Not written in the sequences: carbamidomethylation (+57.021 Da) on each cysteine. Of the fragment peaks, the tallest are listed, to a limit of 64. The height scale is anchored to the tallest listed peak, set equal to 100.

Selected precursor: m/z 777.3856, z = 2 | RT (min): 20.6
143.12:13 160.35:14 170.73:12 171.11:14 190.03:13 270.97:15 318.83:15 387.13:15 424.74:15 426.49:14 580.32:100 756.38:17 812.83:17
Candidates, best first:
  GLSPQPAPDASDRSR	60%
Observed mass: 1552.757 Da
Interpreted peaks: a2 = 143.12, b2 = 171.11, b6 = 580.32

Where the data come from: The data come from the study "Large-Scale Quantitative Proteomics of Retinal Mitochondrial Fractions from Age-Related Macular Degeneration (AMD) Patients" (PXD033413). Sample organism: Homo sapiens. Conditions of this sample: material: retinal pigment epithelium, organelle-enriched fraction; clinical group: early AMD (Minnesota Grading System stage 2). Proteolysis: trypsin. Analysis was carried out on Orbitrap Fusion Lumos.